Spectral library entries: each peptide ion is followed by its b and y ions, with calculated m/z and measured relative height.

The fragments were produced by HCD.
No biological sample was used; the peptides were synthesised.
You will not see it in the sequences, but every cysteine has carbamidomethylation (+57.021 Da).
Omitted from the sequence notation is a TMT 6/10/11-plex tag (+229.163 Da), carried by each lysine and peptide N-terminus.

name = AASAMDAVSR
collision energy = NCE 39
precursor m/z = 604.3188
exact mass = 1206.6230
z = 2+
peak M/Z I(rel) ion
1 175.119 39.0 y1
2 262.151 8.0 y2
3 301.207 27.0 b1
4 361.219 4.0 y3
5 372.244 16.0 b2
6 432.257 100.0 y4
7 459.276 15.0 b3
8 530.314 29.0 b4
9 547.283 4.0 y5
10 661.354 11.0 b5
11 678.324 2.0 y6
12 749.361 5.0 y7
13 776.381 72.0 b6
14 836.393 10.0 y8
15 847.418 36.0 b7
16 907.430 16.0 y9
17 946.487 8.0 b8
18 1033.519 7.0 b9
$$$$

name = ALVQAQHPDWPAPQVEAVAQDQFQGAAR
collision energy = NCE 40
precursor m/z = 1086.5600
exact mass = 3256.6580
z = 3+
peak M/Z I(rel) ion
1 175.119 23.0 y1
2 246.156 2.0 y2
3 301.207 47.0 b1
4 317.193 3.0 y3
5 374.215 12.0 y4
6 414.291 69.0 b2
7 489.290 13.0 b7++
8 502.273 5.0 y5
9 513.360 69.0 b3
10 595.330 30.0 b9++
11 641.418 82.0 b4
12 649.342 6.0 y6
13 688.370 4.0 b10++
14 712.456 67.0 b5
15 777.400 57.0 y7
16 840.514 100.0 b6
17 892.427 11.0 y8
18 893.448 4.0 y17++
19 977.573 17.0 b7
20 1020.486 9.0 y9
21 1091.523 19.0 y10
22 1092.527 16.0 y20++
23 1189.653 7.0 b9
24 1190.591 16.0 y11
25 1261.628 17.0 y12
26 1390.671 10.0 y13
27 1489.739 7.0 y14
28 1714.851 13.0 y16
29 1882.941 6.0 y18
$$$$

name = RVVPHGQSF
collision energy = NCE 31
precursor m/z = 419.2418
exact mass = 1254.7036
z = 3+
peak M/Z I(rel) ion
1 166.086 57.0 y1
2 193.639 5.0 b1++
3 243.174 2.0 b2++
4 253.118 27.0 y2
5 292.708 14.0 b3++
6 341.234 36.0 b4++
7 386.271 5.0 b1
8 409.764 81.0 b5++
9 438.274 100.0 b6++
10 485.340 3.0 b2
11 502.304 54.0 b7++
12 545.820 15.0 b8++
13 584.408 22.0 b3
14 681.461 7.0 b4
15 818.520 5.0 b5
16 875.541 6.0 b6
$$$$

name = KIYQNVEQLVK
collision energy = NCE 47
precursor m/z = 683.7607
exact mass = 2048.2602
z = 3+
peak M/Z I(rel) ion
1 294.218 45.0 b1++
2 294.718 10.0 y3++
3 350.760 38.0 b2++
4 376.276 100.0 y1
5 432.291 50.0 b3++
6 475.344 59.0 y2
7 496.321 68.0 b4++
8 553.342 89.0 b5++
9 587.428 44.0 b1
10 588.428 34.0 y3
11 602.876 12.0 b6++
12 667.398 17.0 b7++
13 700.512 15.0 b2
14 716.487 9.0 y4
15 731.427 4.0 b8++
16 731.927 3.0 y10++
17 837.503 3.0 b10++
18 845.529 8.0 y5
19 863.576 11.0 b3
20 991.634 7.0 b4
21 1105.677 11.0 b5
22 1333.788 4.0 b7
$$$$

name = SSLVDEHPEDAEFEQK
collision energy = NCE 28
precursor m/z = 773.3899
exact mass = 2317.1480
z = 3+
peak M/Z I(rel) ion
1 376.276 35.0 y1
2 499.261 66.0 b7++
3 504.334 20.0 y2
4 517.318 10.0 b3
5 612.309 24.0 b9++
6 612.801 11.0 y8++
7 616.387 10.0 b4
8 633.377 24.0 y3
9 661.327 100.0 y9++
10 669.822 76.0 b10++
11 705.341 41.0 b11++
12 729.857 9.0 y10++
13 731.414 85.0 b5
14 769.862 55.0 b12++
15 780.445 46.0 y4
16 794.378 32.0 y11++
17 843.396 22.0 b13++
18 860.456 87.0 b6
19 907.918 19.0 b14++
20 909.488 23.0 y5
21 980.525 24.0 y6
22 997.515 73.0 b7
23 1095.552 17.0 y7
24 1224.595 10.0 y8
25 1321.647 43.0 y9
$$$$

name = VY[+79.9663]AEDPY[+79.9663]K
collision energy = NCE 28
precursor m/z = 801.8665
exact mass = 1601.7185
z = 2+
peak M/Z I(rel) ion
1 329.239 9.0 b1
2 376.276 7.0 y1
3 572.268 5.0 b2
4 643.305 3.0 b3
5 716.358 100.0 y3
6 772.348 9.0 b4
7 831.385 7.0 y4
8 887.375 81.0 b5
9 960.428 1.0 y5
10 1031.465 2.0 y6
11 1227.457 1.0 b7
12 1274.495 3.0 y7
$$$$

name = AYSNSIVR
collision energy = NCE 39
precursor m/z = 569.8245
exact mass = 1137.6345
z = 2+
peak M/Z I(rel) ion
1 175.119 100.0 y1
2 274.187 6.1 y2
3 301.207 27.3 b1
4 387.271 3.0 y3
5 464.271 12.1 b2
6 474.303 3.0 y4
7 551.303 9.1 b3
8 588.346 3.0 y5
9 665.346 18.2 b4
10 675.378 9.1 y6
11 752.378 48.5 b5
12 838.442 15.1 y7
13 865.462 21.2 b6
14 964.530 9.1 b7
$$$$

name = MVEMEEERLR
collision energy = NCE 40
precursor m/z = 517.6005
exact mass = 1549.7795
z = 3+
peak M/Z I(rel) ion
1 175.119 100.0 y1
2 222.656 18.0 y3++
3 287.177 53.0 y4++
4 288.203 30.0 y2
5 351.698 21.0 y5++
6 361.211 47.0 b1
7 444.304 6.0 y3
8 460.279 59.0 b2
9 481.740 13.0 y7++
10 589.322 92.0 b3
11 595.795 16.0 y9++
12 632.299 17.0 b8++
13 688.841 6.0 b9++
14 702.389 6.0 y5
15 720.362 24.0 b4
16 849.405 16.0 b5
17 978.447 5.0 b6
$$$$

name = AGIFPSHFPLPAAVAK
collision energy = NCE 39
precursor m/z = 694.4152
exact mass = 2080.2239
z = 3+
peak M/Z I(rel) ion
1 120.081 23.0 imm. F
2 301.207 6.0 b1
3 358.229 16.0 b2
4 376.276 49.0 y1
5 393.258 26.0 y6++
6 447.313 75.0 y2
7 449.800 2.0 y7++
8 470.266 78.0 b7++
9 471.313 53.0 b3
10 543.800 31.0 b8++
11 546.381 37.0 y3
12 571.860 1.0 y9++
13 592.327 7.0 b9++
14 617.418 36.0 y4
15 618.381 89.0 b4
16 648.869 6.0 b10++
17 688.456 19.0 y5
18 715.434 6.0 b5
19 732.914 2.0 b12++
20 785.508 100.0 y6
21 802.466 79.0 b6
22 898.592 7.0 y7
23 939.525 15.0 b7
24 995.645 31.0 y8
25 1086.593 5.0 b8
26 1142.714 3.0 y9
$$$$

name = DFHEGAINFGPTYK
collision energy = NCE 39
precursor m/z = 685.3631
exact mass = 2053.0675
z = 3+
peak M/Z I(rel) ion
1 315.166 19.0 b3++
2 345.197 9.0 b1
3 369.223 8.0 y4++
4 376.276 28.0 y1
5 379.687 23.0 b4++
6 408.198 100.0 b5++
7 443.716 76.0 b6++
8 492.266 14.0 b2
9 500.258 9.0 b7++
10 539.339 27.0 y2
11 557.280 23.0 b8++
12 629.324 15.0 b3
13 630.814 4.0 b9++
14 640.387 16.0 y3
15 659.325 2.0 b10++
16 737.440 27.0 y4
17 758.367 6.0 b4
18 794.461 27.0 y5
19 815.389 7.0 b5
20 886.426 12.0 b6
21 941.529 7.0 y6
22 999.510 3.0 b7
23 1055.572 5.0 y7
24 1113.553 3.0 b8
$$$$

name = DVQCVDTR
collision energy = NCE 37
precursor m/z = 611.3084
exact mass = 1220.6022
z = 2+
peak M/Z I(rel) ion
1 175.119 12.0 y1
2 276.167 100.0 y2
3 345.197 13.0 b1
4 391.194 1.0 y3
5 444.266 8.0 b2
6 572.324 11.0 b3
7 650.293 1.0 y5
8 732.355 10.0 b4
9 778.351 2.0 y6
10 831.423 4.0 b5
11 877.420 9.0 y7
12 946.450 51.0 b6
$$$$